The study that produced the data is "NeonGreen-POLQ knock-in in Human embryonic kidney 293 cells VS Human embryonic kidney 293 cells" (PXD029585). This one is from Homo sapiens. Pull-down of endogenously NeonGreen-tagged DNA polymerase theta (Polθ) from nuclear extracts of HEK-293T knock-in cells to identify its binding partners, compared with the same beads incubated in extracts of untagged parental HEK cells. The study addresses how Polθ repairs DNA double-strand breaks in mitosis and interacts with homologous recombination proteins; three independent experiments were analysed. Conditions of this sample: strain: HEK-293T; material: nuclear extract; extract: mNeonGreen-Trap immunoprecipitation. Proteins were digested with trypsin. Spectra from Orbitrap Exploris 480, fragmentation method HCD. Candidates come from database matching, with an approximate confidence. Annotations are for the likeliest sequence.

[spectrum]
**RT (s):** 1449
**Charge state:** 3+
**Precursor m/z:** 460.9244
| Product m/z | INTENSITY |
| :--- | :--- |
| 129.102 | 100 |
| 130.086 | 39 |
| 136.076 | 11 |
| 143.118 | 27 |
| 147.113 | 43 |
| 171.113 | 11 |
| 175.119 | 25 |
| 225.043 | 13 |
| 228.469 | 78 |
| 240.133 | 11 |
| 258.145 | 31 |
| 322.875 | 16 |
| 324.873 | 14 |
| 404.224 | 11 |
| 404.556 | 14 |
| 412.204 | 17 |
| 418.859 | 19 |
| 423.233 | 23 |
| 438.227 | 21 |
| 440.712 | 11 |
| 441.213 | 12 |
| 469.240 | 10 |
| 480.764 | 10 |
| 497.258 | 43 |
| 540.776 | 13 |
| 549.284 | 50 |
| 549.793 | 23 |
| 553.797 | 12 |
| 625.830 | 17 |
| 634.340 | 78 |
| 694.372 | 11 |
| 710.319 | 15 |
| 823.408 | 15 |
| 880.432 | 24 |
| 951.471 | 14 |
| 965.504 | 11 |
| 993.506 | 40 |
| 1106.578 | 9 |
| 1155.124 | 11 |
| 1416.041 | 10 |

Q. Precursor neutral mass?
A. 1379.751 Da, which is the difference m/z − 1.00728 multiplied by 3.

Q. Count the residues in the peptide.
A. Peptide length = 12 residues.

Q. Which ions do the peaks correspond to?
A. 147.11 (y1); 480.76 (y8 2+); 549.28 (y9 2+); 634.34 (y11 2+); 171.11 (b2); 404.22 (b7 2+); 993.51 (b9); 497.26 (b9 2+); 1106.58 (b10); 553.80 (b10 2+); 129.10 (y1-H2O); 130.09 (y1-NH3); 258.15 (y2-NH3); 540.78 (y9-NH3 2+); 625.83 (y11-NH3 2+); 143.12 (a2)

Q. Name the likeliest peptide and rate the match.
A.
* LGLHRTEGELQK (firm)

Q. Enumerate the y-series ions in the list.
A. y1, y8, y9 and y11.

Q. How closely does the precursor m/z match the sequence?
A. Referenced to the computed m/z of 460.9246, the error is -0.5 ppm.